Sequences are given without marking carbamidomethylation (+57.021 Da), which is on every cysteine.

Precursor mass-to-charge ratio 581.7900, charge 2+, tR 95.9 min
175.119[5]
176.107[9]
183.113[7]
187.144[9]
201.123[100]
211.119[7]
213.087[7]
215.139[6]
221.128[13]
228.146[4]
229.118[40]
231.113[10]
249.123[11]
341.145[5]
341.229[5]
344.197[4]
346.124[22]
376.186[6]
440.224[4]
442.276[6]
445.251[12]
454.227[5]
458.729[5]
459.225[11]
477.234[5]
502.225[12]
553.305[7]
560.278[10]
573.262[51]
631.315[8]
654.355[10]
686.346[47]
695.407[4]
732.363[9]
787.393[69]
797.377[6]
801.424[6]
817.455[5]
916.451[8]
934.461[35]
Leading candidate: DLFTLARPDD, probability 0.99
Molecular formula: C51H79N13O18
Theoretical neutral mass: 1161.5666 Da
Share of listed intensity explained: 81%
Bond coverage: 6 of 9
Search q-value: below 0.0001
Protein: Flavin reductase like domain-containing protein (SPO3056, Q5LNZ6)
Neutral mass: 1161.565 Da
Order not shown by the fragments: D1-L2, P8-D10
Ions assigned:
187.144 int. TL-28
201.123 a2
213.087 int. PD
215.139 int. TL
221.128 int. FT-28
228.146 int. AR
229.118 b2
231.113 int. FT-18
249.123 int. FT
341.229 int. LAR
346.124 y3
376.186 b3
440.224 int. ARPD
442.276 int. TLAR
458.729 y8-18^2+
459.225 b4-18
477.234 b4
502.225 y4
573.262 y5
686.346 y6
787.393 y7
817.455 b7
916.451 y8-18
934.461 y8
Probable co-eluting peptide: KLPDGALVTLTADAAAGR, 3+, precursor 580.66. Ions: y1 175.119, y5 445.251, y6 560.278, y7 631.315, b7 695.407, y8 732.363

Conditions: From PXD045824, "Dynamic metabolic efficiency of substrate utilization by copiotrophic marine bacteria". Species listed for the study: Alteromonas macleodii and Ruegeria pomeroyi DSS-3. Sample conditions: strain: DSS-3; material: cells; medium: glucose + acetate. Protease used: trypsin. Instrument of acquisition: Orbitrap Fusion.